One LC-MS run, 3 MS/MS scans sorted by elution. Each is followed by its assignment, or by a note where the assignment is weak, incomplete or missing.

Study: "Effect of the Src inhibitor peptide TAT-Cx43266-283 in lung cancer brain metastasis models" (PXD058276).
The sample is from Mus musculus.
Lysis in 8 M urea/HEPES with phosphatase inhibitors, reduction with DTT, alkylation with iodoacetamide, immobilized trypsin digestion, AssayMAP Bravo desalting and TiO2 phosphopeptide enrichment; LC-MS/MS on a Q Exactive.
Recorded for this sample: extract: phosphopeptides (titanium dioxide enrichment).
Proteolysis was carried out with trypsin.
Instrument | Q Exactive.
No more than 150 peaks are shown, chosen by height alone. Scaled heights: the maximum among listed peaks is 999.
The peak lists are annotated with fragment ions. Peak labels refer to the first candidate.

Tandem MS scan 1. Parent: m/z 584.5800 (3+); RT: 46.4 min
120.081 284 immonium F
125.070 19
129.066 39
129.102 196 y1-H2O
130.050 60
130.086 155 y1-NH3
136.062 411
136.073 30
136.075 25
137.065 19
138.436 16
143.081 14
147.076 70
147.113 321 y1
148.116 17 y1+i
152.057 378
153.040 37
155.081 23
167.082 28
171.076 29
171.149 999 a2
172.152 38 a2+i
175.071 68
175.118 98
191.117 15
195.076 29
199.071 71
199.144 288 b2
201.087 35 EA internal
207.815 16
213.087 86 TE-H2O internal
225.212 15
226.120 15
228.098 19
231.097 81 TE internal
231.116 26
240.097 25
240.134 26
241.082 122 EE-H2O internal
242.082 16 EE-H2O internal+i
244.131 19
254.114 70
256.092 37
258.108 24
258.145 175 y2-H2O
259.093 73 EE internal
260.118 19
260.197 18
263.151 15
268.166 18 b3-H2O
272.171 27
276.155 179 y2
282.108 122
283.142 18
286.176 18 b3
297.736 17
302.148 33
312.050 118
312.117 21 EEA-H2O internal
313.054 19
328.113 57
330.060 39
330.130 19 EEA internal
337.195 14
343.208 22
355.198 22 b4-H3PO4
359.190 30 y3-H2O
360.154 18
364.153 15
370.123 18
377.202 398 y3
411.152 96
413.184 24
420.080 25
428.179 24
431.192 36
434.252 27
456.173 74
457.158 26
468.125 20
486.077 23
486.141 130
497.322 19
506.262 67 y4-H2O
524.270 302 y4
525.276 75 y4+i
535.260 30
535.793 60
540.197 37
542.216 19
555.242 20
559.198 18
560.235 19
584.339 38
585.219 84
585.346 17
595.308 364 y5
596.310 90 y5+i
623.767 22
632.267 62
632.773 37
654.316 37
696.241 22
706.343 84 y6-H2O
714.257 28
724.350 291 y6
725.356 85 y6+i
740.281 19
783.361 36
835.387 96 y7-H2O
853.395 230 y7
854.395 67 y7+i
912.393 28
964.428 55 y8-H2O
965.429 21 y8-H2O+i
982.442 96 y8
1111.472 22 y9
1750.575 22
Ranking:
  VVSS[Phospho]TSEEEEAFTEK	tentative
  VVSSTS[Phospho]EEEEAFTEK	doubtful
  VVSST[Phospho]SEEEEAFTEK	doubtful
  VVS[Phospho]STSEEEEAFTEK	doubtful

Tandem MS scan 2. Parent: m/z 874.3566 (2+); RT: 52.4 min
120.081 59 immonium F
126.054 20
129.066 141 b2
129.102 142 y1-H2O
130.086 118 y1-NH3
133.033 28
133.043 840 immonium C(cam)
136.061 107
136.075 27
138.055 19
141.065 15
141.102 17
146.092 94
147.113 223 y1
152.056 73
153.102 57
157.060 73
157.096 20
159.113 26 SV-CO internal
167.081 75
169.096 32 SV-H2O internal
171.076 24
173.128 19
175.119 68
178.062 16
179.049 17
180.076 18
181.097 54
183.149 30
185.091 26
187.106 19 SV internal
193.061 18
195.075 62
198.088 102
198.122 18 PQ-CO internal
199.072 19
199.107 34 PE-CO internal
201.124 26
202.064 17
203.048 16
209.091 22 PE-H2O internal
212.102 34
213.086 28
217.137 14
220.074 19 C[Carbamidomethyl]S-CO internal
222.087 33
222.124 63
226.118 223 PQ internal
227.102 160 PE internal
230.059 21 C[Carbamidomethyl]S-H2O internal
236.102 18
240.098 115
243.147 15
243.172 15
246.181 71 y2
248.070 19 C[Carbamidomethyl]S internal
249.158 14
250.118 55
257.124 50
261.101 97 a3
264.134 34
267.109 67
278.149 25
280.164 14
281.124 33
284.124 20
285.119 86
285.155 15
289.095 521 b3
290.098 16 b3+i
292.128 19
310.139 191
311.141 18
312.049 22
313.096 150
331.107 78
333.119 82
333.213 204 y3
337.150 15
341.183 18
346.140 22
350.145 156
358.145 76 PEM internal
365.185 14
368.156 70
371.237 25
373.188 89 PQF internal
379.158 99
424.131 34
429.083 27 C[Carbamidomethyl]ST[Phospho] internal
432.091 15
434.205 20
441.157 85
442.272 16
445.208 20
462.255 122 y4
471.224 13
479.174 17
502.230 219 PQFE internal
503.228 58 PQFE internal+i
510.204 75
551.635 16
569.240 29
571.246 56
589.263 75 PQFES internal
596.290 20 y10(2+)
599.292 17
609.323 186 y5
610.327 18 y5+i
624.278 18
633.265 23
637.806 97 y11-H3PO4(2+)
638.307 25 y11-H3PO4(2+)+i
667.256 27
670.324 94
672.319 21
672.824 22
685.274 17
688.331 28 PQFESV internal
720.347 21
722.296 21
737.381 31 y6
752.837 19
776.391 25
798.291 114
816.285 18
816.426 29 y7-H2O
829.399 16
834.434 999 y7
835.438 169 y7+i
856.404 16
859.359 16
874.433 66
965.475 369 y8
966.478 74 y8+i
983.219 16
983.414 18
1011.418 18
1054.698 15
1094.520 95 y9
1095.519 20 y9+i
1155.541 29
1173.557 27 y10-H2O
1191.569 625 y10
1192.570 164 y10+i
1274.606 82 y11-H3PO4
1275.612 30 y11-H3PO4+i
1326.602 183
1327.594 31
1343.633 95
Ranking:
  GAC[Carbamidomethyl]ST[Phospho]PEMPQFESVK	confident

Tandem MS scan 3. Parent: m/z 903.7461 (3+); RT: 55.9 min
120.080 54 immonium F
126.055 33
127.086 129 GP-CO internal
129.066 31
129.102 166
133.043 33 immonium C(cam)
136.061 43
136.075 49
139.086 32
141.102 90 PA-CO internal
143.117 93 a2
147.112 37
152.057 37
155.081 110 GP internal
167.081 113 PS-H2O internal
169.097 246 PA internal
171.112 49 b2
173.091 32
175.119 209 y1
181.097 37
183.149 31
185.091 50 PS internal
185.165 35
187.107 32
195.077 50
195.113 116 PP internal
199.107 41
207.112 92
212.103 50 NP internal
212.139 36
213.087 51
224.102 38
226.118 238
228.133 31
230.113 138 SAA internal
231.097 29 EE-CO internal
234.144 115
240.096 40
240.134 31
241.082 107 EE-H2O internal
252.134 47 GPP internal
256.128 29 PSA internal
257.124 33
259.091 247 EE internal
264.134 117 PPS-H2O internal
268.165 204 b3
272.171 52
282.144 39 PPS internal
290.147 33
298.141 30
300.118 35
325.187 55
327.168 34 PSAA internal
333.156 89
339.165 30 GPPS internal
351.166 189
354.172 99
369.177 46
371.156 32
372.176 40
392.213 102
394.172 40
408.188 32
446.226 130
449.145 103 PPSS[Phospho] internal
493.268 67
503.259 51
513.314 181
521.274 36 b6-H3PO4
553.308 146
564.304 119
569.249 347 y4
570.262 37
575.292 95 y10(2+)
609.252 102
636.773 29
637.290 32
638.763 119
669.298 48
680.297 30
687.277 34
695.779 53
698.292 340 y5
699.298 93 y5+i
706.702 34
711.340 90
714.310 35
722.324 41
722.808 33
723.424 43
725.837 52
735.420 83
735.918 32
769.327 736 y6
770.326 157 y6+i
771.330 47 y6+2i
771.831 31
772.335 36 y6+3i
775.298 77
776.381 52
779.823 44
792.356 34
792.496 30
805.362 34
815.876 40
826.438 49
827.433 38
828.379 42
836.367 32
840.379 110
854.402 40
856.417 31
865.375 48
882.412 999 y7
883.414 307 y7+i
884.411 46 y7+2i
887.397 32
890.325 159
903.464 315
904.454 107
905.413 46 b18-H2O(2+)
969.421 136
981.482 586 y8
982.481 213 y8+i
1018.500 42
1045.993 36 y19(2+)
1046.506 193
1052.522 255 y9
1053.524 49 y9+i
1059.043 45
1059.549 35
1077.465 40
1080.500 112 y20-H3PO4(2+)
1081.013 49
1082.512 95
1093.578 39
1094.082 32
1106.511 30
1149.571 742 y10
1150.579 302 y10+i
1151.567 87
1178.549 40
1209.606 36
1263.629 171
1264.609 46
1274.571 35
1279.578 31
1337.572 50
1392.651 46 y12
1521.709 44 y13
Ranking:
  LGPPSS[Phospho]PSAADKEENPAVLAESC[Carbamidomethyl]FR	fairly confident